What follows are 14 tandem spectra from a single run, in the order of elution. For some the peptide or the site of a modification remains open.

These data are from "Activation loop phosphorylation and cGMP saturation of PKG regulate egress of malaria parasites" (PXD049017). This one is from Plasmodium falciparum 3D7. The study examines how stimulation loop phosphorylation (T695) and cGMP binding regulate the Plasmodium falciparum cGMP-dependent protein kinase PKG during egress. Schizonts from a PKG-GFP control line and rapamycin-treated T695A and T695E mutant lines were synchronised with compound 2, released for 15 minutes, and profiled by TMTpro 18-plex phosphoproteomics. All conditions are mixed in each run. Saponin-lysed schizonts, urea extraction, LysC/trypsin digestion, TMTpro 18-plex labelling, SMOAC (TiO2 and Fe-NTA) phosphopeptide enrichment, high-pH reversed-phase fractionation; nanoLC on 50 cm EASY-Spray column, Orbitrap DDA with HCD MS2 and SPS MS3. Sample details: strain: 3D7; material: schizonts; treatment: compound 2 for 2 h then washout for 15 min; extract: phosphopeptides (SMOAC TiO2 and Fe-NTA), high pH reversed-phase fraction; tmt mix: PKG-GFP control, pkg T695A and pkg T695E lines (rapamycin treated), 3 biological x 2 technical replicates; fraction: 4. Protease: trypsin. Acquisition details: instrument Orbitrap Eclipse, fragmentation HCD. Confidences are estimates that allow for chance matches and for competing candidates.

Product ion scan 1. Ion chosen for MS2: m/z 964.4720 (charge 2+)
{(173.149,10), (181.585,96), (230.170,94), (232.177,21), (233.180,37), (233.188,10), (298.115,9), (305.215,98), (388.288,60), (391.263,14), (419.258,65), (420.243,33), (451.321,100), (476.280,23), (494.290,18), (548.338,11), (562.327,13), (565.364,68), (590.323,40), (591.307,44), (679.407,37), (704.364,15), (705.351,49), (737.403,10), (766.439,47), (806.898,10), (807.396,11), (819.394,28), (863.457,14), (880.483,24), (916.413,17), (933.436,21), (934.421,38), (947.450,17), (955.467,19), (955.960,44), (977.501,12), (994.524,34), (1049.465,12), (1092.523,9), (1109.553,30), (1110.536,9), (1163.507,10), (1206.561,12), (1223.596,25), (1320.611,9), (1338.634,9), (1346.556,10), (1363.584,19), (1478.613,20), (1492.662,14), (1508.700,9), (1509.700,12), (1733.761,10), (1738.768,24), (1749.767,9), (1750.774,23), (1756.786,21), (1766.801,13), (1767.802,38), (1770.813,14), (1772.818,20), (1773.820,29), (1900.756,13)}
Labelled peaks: cleaved tag 305.215; a1 391.263; b1 419.258; y1 451.321; b2 476.280; y2-NH3 548.338; a3 562.327; y2 565.364; b3 590.323; y3 679.407; b4 705.351; y4 766.439; b5 819.394; y5-NH3 863.457; y5 880.483; b6-H2O 916.413; b6 934.421; p-H2O 2+ 955.467; p-NH3 2+ 955.960; y6-NH3 977.501; y6 994.524; y7-NH3 1092.523; y7 1109.553; y8-NH3 1206.561; y8 1223.596; y9-H2O 1320.611; y9 1338.634; b10-NH3 1346.556; b10 1363.584; y11-NH3 1492.662; y11 1509.700
Possible peptides:
1. (+304.21)-NGNN(+0.98)NDNNSNNK(+304.21), 65%
2. (+304.21)-NGN(+0.98)NNDNNSNNK(+304.21), 20%
3. (+304.21)-N(+0.98)GNNNDNNSNNK(+304.21), 5%
Too few site-determining ions to place the modification firmly.

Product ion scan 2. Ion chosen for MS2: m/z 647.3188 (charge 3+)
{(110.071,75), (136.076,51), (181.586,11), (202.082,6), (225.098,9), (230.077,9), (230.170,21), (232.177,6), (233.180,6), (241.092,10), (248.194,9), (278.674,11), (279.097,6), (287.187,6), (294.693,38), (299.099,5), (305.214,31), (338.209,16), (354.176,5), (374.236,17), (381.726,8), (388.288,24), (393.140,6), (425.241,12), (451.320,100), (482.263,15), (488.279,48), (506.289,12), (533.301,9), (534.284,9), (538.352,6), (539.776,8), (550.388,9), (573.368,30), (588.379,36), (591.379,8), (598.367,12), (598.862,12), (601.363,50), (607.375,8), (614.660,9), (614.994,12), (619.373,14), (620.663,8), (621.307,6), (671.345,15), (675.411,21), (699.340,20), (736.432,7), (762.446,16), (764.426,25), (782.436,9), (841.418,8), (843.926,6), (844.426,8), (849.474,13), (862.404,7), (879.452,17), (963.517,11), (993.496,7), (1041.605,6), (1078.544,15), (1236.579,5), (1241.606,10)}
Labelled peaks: immonium H 110.071; immonium Y 136.076; NS internal 202.082; SH internal 225.098; y2 2+ 294.693; cleaved tag 305.214; y3 2+ 338.209; y4 2+ 381.726; y5 2+ 425.241; y1 451.320; y6 2+ 482.263; b2-H3PO4 488.279; y2 588.379; b3-H3PO4 601.363; a3 671.345; y3 675.411; b3 699.340; y4 762.446; b4-H3PO4 764.426; y5 849.474; b4 862.404; y6 963.517
Possible peptides:
1. (+304.21)-S(+79.97)NIYNNSSSHK(+304.21) isolated at M+1, 80%
2. (+304.21)-SNIY(+79.97)N(+0.98)NSSSHK(+304.21), 10%

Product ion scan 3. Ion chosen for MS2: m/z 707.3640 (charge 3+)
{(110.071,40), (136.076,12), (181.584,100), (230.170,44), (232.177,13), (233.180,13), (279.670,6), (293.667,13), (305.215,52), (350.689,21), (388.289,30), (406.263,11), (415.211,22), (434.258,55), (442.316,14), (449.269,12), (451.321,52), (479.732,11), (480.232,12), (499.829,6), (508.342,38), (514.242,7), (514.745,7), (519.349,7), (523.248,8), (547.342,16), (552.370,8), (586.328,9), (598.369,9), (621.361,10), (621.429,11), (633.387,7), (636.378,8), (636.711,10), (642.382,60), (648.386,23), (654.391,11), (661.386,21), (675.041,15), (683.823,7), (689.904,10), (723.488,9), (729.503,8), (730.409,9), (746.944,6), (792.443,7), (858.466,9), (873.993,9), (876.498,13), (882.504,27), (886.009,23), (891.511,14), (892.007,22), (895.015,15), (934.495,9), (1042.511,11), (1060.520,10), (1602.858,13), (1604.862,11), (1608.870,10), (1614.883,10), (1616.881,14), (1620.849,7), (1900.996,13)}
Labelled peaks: immonium H 110.071; b3 2+ 293.667; cleaved tag 305.215; b4 2+ 350.689; b5 2+ 415.211; b2 449.269; y1 451.321; b6 2+ 479.732; b6 2+ iso1 480.232; y2 508.342; b7-H2O 2+ 514.242; b7-H2O 2+ iso1 514.745; b7 2+ 523.248; b3 586.328; y3 621.429
Possible peptides:
1. (+304.21)-GSHNEESVSS(+79.97)TLGK(+304.21), 30%
2. (+304.21)-GSHNEESVS(+79.97)STLGK(+304.21), 25%
3. (+304.21)-GSHNEES(+79.97)VSSTLGK(+304.21), 20%
4. (+304.21)-GSHNEESVSST(+79.97)LGK(+304.21), 10%
Too few site-determining ions to place the modification firmly.

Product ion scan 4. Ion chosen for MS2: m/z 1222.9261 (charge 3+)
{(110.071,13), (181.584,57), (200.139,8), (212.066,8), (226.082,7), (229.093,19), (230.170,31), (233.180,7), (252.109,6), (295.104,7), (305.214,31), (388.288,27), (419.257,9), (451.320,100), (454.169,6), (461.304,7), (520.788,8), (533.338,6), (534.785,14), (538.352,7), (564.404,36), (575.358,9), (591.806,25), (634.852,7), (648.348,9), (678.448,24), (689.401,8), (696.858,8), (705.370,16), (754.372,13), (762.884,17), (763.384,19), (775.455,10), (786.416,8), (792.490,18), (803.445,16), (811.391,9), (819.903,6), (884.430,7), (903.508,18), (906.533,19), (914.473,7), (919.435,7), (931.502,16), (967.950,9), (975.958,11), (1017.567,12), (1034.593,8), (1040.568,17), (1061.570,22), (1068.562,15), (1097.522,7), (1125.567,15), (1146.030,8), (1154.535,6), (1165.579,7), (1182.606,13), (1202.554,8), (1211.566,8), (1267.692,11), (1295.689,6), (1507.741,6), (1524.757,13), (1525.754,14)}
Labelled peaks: immonium H 110.071; NN internal 229.093; HN internal 252.109; cleaved tag 305.214; b1 419.257; y1 451.320; b6 2+ 534.785; y2 564.404; b2 575.358; b7 2+ 591.806; b8 2+ 648.348; y3 678.448; b3 689.401; b9-NH3 2+ 696.858; b9 2+ 705.370; b10-NH3 2+ 754.372; b10 2+ 762.884; b10 2+ iso1 763.384; a4 775.455; b4-NH3 786.416; y4 792.490; b4 803.445; b11-NH3 2+ 811.391; b11 2+ 819.903; b12 2+ 884.430; a5 903.508; y5 906.533; b5-NH3 914.473; b5 931.502; b14-H3PO4 2+ 975.958; y6-NH3 1017.567; y6 1034.593; a6 1040.568; b6 1068.562; b17-H3PO4 2+ 1154.535; b7-NH3 1165.579; b7 1182.606; b18-H3PO4 2+ 1211.566; a8 1267.692; b8 1295.689; b10-NH3 1507.741; b10 1524.757; b10 iso1 1525.754
Possible peptides:
1. (+304.21)-NRNNQHNLNDNES(+79.97)NLEN(+0.98)NIQNNNIK(+304.21), 45%
2. (+304.21)-NRNNQHNLNDNES(+79.97)NLENNIQNNNIK(+304.21) isolated at M+1, 30%
3. (+304.21)-NRNNQHNLNDNES(+79.97)NLENN(+0.98)IQNNNIK(+304.21), 5%
4. none of these, 20%
The 1 Da shift has two readings: isotope or deamidation.

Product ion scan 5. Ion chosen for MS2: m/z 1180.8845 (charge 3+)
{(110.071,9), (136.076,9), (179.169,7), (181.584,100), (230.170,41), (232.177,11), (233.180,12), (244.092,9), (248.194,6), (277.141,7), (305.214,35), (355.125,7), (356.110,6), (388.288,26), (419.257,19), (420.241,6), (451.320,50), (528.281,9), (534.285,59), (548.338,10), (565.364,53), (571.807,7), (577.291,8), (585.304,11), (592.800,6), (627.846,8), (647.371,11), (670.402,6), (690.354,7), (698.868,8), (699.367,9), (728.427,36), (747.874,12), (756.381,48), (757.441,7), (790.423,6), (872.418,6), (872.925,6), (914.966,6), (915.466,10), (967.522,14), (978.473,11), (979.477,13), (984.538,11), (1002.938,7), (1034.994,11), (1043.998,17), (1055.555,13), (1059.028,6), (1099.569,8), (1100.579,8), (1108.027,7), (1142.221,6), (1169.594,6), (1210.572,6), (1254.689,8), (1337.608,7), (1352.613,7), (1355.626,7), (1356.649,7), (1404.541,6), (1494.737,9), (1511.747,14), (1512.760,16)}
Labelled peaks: immonium H 110.071; immonium Y 136.076; DQ internal 244.092; cleaved tag 305.214; b1 419.257; y1 451.320; b6 2+ 528.281; b2 534.285; y2-NH3 548.338; y2 565.364; b7 2+ 585.304; b3 647.371; b9-NH3 2+ 690.354; b9 2+ 698.868; b9 2+ iso1 699.367; y3 728.427; b10-NH3 2+ 747.874; b10 2+ 756.381; b12-H3PO4 2+ 872.418; b12-H3PO4 2+ iso1 872.925; y5-NH3 967.522; y5 984.538; b6 1055.555; y6 1099.569; y6 iso1 1100.579; b7 1169.594; b10-NH3 1494.737; b10 1511.747; b10 iso1 1512.760
Possible peptides:
1. (+304.21)-NDIHRDNINDYS(+79.97)LNDQEDQQYNK(+304.21) isolated at M+1, 98%

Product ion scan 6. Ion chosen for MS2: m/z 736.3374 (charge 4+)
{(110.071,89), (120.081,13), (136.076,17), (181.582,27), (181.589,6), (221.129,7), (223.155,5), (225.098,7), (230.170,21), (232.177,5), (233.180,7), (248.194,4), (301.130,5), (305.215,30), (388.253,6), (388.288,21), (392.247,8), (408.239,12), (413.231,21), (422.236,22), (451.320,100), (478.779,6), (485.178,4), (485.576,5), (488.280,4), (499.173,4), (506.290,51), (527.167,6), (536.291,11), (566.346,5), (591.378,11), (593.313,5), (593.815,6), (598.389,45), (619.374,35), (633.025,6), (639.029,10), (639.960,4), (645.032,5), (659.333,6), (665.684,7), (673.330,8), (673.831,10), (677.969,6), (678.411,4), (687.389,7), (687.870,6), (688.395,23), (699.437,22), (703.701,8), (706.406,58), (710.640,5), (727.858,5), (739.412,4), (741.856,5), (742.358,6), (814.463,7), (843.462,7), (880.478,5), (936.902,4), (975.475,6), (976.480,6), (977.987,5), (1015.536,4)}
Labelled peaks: immonium H 110.071; immonium F 120.081; immonium Y 136.076; SH internal 225.098; cleaved tag 305.215; b1 392.247; b5-H2O 2+ 413.231; b5 2+ 422.236; y1 451.320; b6 2+ 478.779; b2-H2O 488.280; b2 506.290; N(+0.98)NC(+57.02)H internal 527.167; b7 2+ 536.291; a3 591.378; b8 2+ 593.313; b8 2+ iso1 593.815; y2 598.389; b3 619.374; b9 2+ 673.330; b9 2+ iso1 673.831; a4 678.411; b4-H2O 688.395; y3 699.437; b4 706.406; b10 2+ 741.856; b10 2+ iso1 742.358; y4 814.463; b5 843.462; y6 1015.536
Possible peptides:
1. (+304.21)-SNISHIN(+0.98)NC(+57.02)HY(+79.97)SDSNDTFK(+304.21), 80%
2. (+304.21)-SNISHINN(+0.98)C(+57.02)HY(+79.97)SDSNDTFK(+304.21), 10%

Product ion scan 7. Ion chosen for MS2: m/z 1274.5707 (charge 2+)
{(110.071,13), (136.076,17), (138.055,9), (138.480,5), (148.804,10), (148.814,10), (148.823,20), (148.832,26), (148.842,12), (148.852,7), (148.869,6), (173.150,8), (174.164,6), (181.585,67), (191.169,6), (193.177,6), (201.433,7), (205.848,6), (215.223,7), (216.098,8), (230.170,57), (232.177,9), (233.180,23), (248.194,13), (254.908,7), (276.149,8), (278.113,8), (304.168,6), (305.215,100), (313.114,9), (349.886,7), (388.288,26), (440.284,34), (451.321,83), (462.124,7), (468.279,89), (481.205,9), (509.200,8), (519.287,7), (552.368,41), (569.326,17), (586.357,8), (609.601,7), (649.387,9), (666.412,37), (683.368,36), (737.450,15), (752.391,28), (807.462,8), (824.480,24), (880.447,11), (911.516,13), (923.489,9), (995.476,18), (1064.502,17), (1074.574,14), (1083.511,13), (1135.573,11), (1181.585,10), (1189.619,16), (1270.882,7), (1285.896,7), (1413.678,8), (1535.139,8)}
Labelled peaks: immonium Y 136.076; TN internal 216.098; NY internal 278.113; cleaved tag 305.215; a1 440.284; y1 451.321; b1 468.279; y2 552.368; b2 569.326; y3-NH3 649.387; y3 666.412; b3 683.368; y4 737.450; b4-H3PO4 752.391; y5-NH3 807.462; y5 824.480; b5-H3PO4 880.447; y6 911.516; b6-H3PO4 995.476; y7 1074.574
Possible peptides:
1. (+304.21)-YTNS(+79.97)QDS(+79.97)VNYSSANTK(+304.21) isolated at M+1, 80%
2. (+304.21)-YTNS(+79.97)QDS(+79.97)VN(+0.98)YSSANTK(+304.21), 10%
3. (+304.21)-YTNS(+79.97)QDSVNY(+79.97)SSANTK(+304.21) isolated at M+1, 5%

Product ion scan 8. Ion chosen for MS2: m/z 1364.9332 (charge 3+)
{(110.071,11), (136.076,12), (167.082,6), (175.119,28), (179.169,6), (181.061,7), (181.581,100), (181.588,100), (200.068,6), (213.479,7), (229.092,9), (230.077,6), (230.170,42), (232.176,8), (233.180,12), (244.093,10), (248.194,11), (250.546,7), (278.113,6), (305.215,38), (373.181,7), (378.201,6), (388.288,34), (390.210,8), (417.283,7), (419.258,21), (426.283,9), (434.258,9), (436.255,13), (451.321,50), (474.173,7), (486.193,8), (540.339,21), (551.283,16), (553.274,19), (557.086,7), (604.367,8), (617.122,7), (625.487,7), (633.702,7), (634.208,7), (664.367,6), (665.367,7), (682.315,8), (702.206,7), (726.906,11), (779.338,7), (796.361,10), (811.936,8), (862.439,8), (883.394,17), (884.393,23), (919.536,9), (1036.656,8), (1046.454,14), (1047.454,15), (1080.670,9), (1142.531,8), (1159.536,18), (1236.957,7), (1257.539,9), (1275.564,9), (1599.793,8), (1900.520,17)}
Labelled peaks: immonium Y 136.076; y1 175.119; cleaved tag 305.215; y3-NH3 373.181; y3 390.210; b1 419.258; b2 2+ 426.283; NMNN internal 474.173; b4 2+ 540.339; y4 553.274; b5 2+ 604.367; y5 682.315; y6-NH3 779.338; y6 796.361; b9-NH3 2+ 811.936; y7 883.394; y7 iso1 884.393; y8 1046.454; y8 iso1 1047.454; y9 1159.536; y10-NH3 1257.539
Possible peptides:
1. (+304.21)-NK(+304.21)IDQEDSTMSDEY(+79.97)NMNNDLYSNEYTNR isolated at M+1, 35%
2. (+304.21)-NK(+304.21)IDQEDS(+79.97)TMSDEYNMNNDLYSNEYTNR isolated at M+1, 30%
3. (+304.21)-NK(+304.21)IDQEDSTMS(+79.97)DEYNMNNDLYSNEYTNR isolated at M+1, 15%
4. (+304.21)-NK(+304.21)IDQEDST(+79.97)MSDEYNMNNDLYSNEYTNR isolated at M+1, 10%
5. none of these, 10%
Too few site-determining ions to place the modification firmly.

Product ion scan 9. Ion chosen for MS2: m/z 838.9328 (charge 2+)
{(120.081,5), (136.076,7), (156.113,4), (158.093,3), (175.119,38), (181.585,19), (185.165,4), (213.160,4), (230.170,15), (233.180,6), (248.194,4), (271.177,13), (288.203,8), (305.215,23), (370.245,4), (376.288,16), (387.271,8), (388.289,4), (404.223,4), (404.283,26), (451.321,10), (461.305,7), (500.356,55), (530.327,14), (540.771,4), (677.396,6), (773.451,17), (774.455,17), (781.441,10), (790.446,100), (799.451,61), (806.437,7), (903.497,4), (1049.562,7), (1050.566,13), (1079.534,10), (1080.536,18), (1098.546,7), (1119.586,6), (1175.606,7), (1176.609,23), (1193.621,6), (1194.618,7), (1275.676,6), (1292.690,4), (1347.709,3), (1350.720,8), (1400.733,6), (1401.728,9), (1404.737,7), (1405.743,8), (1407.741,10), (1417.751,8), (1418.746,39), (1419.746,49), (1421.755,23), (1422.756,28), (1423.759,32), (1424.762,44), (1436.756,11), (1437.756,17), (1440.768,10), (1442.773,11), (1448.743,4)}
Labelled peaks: immonium F 120.081; y1-NH3 158.093; y1 175.119; y2-NH3 271.177; y2 288.203; cleaved tag 305.215; y3-NH3 370.245; a1 376.288; y3 387.271; b1 404.283; b2 461.305; y4 500.356; b3-H2O 530.327; b4-H2O 677.396; b5-H2O 806.437; b8-H3PO4 1079.534; y11-H3PO4 1175.606
Possible peptides:
1. (+304.21)-VGSFQ(+0.98)GT(+79.97)DIVIR, 40%
2. (+304.21)-VGS(+79.97)FQGTDIVIR isolated at M+1, 25%
3. none of these, 35%

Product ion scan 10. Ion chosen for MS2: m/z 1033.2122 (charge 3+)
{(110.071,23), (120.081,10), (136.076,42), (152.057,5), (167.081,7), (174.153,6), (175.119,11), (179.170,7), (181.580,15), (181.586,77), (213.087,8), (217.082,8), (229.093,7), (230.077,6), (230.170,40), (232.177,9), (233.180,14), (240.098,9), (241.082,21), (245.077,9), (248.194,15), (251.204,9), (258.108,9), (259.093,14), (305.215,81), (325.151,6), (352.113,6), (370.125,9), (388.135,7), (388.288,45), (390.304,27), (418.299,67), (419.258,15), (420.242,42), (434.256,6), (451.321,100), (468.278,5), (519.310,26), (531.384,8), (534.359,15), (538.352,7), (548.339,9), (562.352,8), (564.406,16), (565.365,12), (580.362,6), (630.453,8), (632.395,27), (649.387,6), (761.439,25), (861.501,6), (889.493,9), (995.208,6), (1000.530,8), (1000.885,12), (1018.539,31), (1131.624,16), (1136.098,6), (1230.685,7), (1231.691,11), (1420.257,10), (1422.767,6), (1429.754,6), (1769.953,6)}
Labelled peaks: cleaved tag 305.215; b1 420.242; y1 451.321; b2 519.310; y2-H3PO4 534.359; b3 632.395; y3-H3PO4 649.387; b4 761.439; a5 861.501; b5 889.493; b6-H2O 1000.530; b6 1018.539; b7 1131.624; b8 1230.685; b8 iso1 1231.691
Possible peptides:
1. (+304.21)-DVIEQEIVSEEVNEK(+304.21)DT(+79.97)K(+304.21) isolated at M+1, 95%

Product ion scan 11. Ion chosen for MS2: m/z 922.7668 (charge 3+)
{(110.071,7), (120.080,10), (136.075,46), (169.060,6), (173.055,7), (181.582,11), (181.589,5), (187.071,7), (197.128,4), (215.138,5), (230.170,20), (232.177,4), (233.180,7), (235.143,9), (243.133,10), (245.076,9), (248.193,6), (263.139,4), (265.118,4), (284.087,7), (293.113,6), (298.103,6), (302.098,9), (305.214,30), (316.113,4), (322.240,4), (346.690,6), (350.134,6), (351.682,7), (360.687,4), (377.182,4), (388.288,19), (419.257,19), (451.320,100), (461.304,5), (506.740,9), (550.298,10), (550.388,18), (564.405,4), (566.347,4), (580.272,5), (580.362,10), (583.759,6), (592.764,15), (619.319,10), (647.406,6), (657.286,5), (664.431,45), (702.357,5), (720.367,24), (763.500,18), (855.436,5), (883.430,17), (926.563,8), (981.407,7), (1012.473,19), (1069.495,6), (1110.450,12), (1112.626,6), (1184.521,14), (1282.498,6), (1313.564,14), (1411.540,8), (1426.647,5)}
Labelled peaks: immonium Y 136.075; EG-H2O internal 169.060; GD internal 173.055; EG internal 187.071; EL-CO internal 215.138; YV-CO internal 235.143; EL internal 243.133; DE internal 245.076; YV internal 263.139; TY internal 265.118; EGD-H2O internal 284.087; YE internal 293.113; EGE-H2O internal 298.103; EGD internal 302.098; cleaved tag 305.214; EGE internal 316.113; YEG internal 350.134; YVN internal 377.182; b1 419.257; y1 451.320; b2 550.298; y2 550.388; b3-H3PO4 619.319; y3-NH3 647.406; y3 664.431; b4-H3PO4 720.367; y4 763.500; b5-H3PO4 883.430; y5 926.563; b5 981.407; b6-H3PO4 1012.473; b7-H3PO4 1069.495; b6 1110.450; y7 1112.626; b8-H3PO4 1184.521; b8 1282.498; b9-H3PO4 1313.564; b9 1411.540; b10-H3PO4 1426.647
Possible peptides:
1. (+304.21)-NMS(+79.97)TYEGDELEGEYVNVK(+304.21) isolated at M+1, 85%
2. (+304.21)-NMST(+79.97)YEGDELEGEYVNVK(+304.21) isolated at M+1, 10%
Too few site-determining ions to place the modification firmly.

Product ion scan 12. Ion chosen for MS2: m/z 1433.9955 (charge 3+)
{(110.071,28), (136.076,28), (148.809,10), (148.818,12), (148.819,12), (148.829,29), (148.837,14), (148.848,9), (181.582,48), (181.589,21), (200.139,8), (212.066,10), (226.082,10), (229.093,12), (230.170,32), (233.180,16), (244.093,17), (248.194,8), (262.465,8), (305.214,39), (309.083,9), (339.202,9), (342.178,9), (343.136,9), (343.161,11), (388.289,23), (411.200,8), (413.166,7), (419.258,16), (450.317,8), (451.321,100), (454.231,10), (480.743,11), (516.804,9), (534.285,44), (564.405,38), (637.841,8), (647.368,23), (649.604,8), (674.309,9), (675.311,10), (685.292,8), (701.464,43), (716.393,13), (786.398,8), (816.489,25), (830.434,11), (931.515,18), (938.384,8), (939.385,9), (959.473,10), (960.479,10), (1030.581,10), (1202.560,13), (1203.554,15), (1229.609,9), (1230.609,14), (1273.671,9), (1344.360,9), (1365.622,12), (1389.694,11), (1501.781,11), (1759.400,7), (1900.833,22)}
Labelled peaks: immonium H 110.071; immonium Y 136.076; NE-H2O internal 226.082; NN internal 229.093; NE internal 244.093; cleaved tag 305.214; NNI internal 342.178; NNN internal 343.136; IDN internal 343.161; b1 419.258; y1 451.321; b2 534.285; y2 564.405; b3 647.368; y3 701.464; b4-H3PO4 716.393; y4 816.489; b5-H3PO4 830.434; y5 931.515; b6-H3PO4 959.473; b6-H3PO4 iso1 960.479; y6 1030.581; b8-H3PO4 1202.560; b8-H3PO4 iso1 1203.554; y8 1273.671; b9-H3PO4 1365.622; y10 1501.781
Possible peptides:
1. (+304.21)-NDLS(+79.97)NEENYM(+15.99)NIYDNNNNIIIDNEVDDHLK(+304.21) isolated at M+1, 80%
2. none of these, 20%

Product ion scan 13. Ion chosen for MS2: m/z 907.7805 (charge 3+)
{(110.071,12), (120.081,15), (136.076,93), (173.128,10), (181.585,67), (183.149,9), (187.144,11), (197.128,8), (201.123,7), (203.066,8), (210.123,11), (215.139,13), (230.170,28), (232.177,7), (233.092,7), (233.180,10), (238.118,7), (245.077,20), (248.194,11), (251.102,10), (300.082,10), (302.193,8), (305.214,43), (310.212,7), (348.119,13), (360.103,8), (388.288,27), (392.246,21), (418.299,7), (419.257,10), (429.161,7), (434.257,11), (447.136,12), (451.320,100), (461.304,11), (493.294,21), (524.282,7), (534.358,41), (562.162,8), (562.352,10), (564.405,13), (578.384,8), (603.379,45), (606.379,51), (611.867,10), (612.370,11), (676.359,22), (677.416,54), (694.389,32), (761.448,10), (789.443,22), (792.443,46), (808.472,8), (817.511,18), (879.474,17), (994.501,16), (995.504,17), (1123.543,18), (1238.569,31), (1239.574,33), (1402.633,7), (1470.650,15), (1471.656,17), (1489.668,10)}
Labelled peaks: immonium Y 136.076; SI-CO internal 173.128; TL-CO internal 187.144; TL-H2O internal 197.128; SI internal 201.123; DS internal 203.066; TL internal 215.139; YS-H2O internal 233.092; DE internal 245.077; YS internal 251.102; cleaved tag 305.214; DED internal 360.103; b1 392.246; DSDE internal 447.136; y1 451.320; b2 493.294; y2-H3PO4 534.358; a3 578.384; b3 606.379; b4 677.416; y3-H3PO4 694.389; b5 792.443; b6 879.474; b7 994.501; b7 iso1 995.504; b8 1123.543; b9 1238.569; b9 iso1 1239.574; b11-H2O 1470.650; b11-H2O iso1 1471.656
Possible peptides:
1. (+304.21)-STLADSDEDYSIITLC(+57.02)T(+79.97)K(+304.21) isolated at M+1, 98%

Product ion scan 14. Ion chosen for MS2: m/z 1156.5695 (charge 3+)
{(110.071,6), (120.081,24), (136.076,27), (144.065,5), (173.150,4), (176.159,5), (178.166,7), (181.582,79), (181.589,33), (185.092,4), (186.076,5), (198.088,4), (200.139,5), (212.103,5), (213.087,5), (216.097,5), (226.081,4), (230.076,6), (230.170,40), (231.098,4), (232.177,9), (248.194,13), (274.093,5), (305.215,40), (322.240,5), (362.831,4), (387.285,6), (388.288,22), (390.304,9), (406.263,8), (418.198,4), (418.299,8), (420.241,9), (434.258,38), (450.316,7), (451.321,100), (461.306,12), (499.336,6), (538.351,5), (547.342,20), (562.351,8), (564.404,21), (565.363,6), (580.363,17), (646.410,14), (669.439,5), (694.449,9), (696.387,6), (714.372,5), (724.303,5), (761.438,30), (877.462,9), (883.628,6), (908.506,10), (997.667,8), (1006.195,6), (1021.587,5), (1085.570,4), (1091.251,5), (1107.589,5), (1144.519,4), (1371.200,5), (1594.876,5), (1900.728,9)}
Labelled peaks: immonium F 120.081; cleaved tag 305.215; a1 406.263; b1 434.258; y1 451.321; y3 2+ 499.336; b2 547.342; b3 646.410; y6 2+ 669.439; b4 761.438; y2 883.628; b5 908.506; y3 997.667; b6 1021.587
Possible peptides:
1. (+304.21)-ELVDFLS(+79.97)EDS(+79.97)DNGDENLLNK(+304.21)K(+304.21) isolated at M+1, 90%
2. (+304.21)-ELVDFLS(+79.97)EDS(+79.97)DN(+0.98)GDENLLNK(+304.21)K(+304.21), 10%
The 1 Da shift has two readings: isotope or deamidation.